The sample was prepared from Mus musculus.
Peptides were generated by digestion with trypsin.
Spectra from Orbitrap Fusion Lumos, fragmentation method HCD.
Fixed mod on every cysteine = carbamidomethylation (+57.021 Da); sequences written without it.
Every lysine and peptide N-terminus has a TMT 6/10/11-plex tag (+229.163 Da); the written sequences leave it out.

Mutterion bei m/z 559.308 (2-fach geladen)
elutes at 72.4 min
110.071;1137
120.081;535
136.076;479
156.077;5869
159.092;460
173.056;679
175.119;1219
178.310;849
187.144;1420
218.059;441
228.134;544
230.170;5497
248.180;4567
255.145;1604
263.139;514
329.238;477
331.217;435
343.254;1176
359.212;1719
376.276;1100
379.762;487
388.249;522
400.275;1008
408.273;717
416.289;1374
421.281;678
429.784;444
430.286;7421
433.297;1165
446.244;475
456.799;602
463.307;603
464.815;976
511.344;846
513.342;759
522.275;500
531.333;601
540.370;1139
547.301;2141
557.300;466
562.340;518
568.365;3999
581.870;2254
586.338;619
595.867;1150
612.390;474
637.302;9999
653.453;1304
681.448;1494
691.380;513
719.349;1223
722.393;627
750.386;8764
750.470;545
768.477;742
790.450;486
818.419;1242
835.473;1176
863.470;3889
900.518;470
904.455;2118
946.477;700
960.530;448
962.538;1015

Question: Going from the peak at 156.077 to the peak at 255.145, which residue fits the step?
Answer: The gap amounts to 99.068; the matching residue is valine (V) at residue mass 99.068.

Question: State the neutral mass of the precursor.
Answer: Using (m/z − 1.00728) × 2, the mass is 1116.601 Da.

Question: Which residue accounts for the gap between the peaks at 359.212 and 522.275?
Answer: The difference is 163.063, which corresponds to tyrosine (Y), residue mass 163.063.

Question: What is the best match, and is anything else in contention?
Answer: EYDLIVH
Confidence: 98%
Alternative assignments: none in contention

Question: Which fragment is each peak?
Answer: 156.077 (y1); 255.145 (y2); 359.212 (b1); 522.275 (b2); 637.302 (b3); 750.386 (b4); 863.470 (b5); 962.538 (b6); 331.217 (a1); 722.393 (a4); 835.473 (a5); 110.071 (imm. H); 136.076 (imm. Y); 230.170 (whole tag)

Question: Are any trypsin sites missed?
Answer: No missed cleavages.